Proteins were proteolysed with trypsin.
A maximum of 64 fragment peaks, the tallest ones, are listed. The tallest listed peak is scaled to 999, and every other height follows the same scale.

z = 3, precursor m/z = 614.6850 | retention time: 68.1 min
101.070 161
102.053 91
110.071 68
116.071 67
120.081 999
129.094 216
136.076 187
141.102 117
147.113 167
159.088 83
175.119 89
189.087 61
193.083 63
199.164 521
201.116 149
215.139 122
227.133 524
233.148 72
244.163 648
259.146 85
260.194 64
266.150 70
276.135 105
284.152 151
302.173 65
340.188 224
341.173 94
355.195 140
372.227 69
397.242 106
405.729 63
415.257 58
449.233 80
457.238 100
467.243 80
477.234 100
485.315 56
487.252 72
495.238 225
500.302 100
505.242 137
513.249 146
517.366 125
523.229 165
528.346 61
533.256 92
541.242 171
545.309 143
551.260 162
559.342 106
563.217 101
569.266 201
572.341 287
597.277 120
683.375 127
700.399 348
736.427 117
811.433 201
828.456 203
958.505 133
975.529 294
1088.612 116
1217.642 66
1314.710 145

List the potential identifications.
LLTSLPEIFQQSIQPK
Chance of being right: 98%

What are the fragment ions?
imm Q: 101.070
imm F: 120.081
y(1): 147.113
int(TS): 189.087
int(LT): 215.139
y(2): 244.163
int(FQ): 276.135
int(LTS): 302.173
int(LPE): 340.188
y(3)-NH3: 355.195
y(3): 372.227
b(4)-H2O: 397.242
y(7)-H2O^2: 405.729
b(4): 415.257
y(4): 485.315
int(PEIF): 487.252
b(5): 528.346
y(5): 572.341
y(6)-NH3: 683.375
y(6): 700.399
b(7)-H2O: 736.427
y(7)-NH3: 811.433
y(7): 828.456
y(8)-NH3: 958.505
y(8): 975.529
y(9): 1088.612
y(10): 1217.642
y(11): 1314.710

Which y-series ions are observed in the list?
y1, y2, y3, y4, y5, y6, y7, y8, y9, y10 and y11.

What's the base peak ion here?
Ion: imm F. m/z: 120.081. Corresponds to the immonium ion of phenylalanine.

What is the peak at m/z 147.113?
The peak at m/z 147.113 is assigned to y(1), which represents the last residue (K), charge 1+.